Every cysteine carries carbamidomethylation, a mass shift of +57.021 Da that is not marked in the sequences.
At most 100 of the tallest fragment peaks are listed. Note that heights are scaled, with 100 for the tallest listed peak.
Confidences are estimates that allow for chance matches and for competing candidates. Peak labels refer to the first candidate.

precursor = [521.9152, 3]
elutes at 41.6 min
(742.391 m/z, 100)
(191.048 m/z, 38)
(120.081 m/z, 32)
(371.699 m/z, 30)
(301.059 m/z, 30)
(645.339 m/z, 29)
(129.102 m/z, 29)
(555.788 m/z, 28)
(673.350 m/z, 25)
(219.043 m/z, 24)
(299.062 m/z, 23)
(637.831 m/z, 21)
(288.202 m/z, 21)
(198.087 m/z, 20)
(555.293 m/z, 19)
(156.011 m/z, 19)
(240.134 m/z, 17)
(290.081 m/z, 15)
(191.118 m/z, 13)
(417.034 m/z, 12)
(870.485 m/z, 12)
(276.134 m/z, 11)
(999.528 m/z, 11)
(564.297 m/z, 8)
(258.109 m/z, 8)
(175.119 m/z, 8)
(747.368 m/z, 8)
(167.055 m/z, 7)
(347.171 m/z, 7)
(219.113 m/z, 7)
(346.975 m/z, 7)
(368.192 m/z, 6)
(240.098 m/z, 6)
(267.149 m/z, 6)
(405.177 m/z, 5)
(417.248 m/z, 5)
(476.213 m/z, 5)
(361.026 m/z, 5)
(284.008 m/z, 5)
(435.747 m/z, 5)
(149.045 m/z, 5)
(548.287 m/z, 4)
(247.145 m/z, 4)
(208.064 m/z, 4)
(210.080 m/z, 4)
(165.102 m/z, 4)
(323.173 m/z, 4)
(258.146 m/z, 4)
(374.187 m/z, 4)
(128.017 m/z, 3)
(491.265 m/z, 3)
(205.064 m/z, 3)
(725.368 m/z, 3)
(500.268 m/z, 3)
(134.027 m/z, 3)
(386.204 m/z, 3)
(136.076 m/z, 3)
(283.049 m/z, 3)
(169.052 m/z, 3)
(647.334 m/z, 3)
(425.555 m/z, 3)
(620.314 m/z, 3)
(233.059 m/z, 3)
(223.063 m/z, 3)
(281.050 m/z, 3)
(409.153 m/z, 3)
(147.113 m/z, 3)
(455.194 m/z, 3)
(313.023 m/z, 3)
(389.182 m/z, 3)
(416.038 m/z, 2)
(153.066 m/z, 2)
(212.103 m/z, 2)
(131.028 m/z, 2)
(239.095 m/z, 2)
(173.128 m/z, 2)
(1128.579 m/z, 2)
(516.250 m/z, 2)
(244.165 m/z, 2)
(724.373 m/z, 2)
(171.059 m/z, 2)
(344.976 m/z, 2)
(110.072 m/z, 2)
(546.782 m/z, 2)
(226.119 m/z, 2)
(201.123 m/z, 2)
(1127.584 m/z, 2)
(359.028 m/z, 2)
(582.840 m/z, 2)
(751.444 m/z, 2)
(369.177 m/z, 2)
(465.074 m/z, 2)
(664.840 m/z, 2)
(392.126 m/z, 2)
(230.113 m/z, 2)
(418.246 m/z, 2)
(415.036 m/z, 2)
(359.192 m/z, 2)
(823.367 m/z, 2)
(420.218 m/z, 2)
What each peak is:
mz,ion
175.119,y1
288.202,y2
417.248,y3
548.287,y4
645.339,y5
323.173,y5 2+
742.391,y6
371.699,y6 2+
870.485,y7
435.747,y7 2+
999.528,y8
500.268,y8 2+
1127.584,y9
564.297,y9 2+
637.831,y10 2+
425.555,y10 3+
673.350,y11 2+
724.373,y6-H2O
725.368,y6-NH3
491.265,y8-H2O 2+
555.293,y9-H2O 2+
555.788,y9-NH3 2+
664.840,y11-NH3 2+
191.118,internal AF-CO
219.113,internal AF
230.113,internal QE-CO
240.098,internal QE-H2O
240.134,internal EK-H2O
258.109,internal QE
258.146,internal EK
276.134,internal FQ
347.171,internal AFQ
368.192,internal QEK-H2O
386.204,internal QEK
405.177,internal FQE
455.194,internal PPME
476.213,internal AFQE
120.081,Imm-F
1128.579,y9 iso1
ID: GCAFQEKPPMEIR via the M+1 peak
Confidence in the match: 90%
Formula: C67H107N19O20S2
Explained intensity: 57%
Measured neutral mass: 1562.724 Da (M+1 peak)
Residues whose order the peaks leave open: G1-C2

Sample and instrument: Sample organism: Homo sapiens. Digested with trypsin. Tandem mass spectra were obtained by HCD.